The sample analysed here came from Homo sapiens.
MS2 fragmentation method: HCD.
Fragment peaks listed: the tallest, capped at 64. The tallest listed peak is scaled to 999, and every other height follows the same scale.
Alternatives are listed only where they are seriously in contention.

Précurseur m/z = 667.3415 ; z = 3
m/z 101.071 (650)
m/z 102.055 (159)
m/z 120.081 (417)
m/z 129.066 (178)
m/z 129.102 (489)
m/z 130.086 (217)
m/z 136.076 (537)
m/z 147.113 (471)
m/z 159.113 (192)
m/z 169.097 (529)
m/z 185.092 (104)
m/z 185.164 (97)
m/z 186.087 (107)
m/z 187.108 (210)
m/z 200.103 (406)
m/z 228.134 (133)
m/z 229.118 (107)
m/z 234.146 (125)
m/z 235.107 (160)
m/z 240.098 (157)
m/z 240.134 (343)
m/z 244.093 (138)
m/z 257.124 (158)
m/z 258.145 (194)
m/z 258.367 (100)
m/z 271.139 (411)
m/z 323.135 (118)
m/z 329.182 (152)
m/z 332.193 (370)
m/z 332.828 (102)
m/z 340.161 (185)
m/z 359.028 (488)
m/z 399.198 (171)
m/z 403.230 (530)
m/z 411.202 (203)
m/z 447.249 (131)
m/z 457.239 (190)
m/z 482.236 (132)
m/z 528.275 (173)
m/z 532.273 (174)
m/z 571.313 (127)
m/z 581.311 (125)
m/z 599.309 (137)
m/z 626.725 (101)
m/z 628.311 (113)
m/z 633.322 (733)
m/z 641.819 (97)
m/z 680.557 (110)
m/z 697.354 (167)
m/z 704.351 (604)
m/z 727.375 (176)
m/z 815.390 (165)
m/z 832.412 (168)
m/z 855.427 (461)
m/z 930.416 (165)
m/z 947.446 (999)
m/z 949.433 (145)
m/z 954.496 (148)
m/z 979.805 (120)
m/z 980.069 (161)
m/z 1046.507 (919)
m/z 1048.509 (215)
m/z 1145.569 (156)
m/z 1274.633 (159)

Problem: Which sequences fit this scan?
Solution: VSAAGAAAQQVVDQATEAGQK
Assignment confidence: high, 99%

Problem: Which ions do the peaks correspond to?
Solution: 101.071 = imm Q | 102.055 = imm E | 129.066 = internal AG | 129.102 = y1-H2O | 130.086 = y1-NH3 | 147.113 = y1 | 159.113 = a2 | 169.097 = b2-H2O | 186.087 = internal GQ | 187.108 = b2 | 200.103 = internal AQ | 228.134 = internal QV | 240.134 = b3-H2O | 244.093 = internal DQ | 257.124 = internal QQ | 258.145 = b3 | 271.139 = internal AAQ | 329.182 = b4 | 332.193 = y3 | 399.198 = internal AAQQ | 403.230 = y4 | 457.239 = b6 | 528.275 = b7 | 532.273 = y5 | 581.311 = b8-H2O | 599.309 = b8 | 628.311 = y12-H2O++ | 633.322 = y6 | 704.351 = y7 | 727.375 = b9 | 815.390 = y8-NH3 | 832.412 = y8 | 855.427 = b10 | 930.416 = y9-NH3 | 947.446 = y9 | 954.496 = b11 | 1046.507 = y10 | 1145.569 = y11

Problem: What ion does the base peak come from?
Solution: The ion at m/z 947.446 is y9, corresponding to the last 9 residues (DQATEAGQK), charge 1+.

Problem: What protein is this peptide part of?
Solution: Adipogenesis regulatory factor (ADIRF, Q15847), residues 21 to 41.

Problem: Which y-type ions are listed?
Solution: y1, y3, y4, y5, y6, y7, y8, y9, y10 and y11.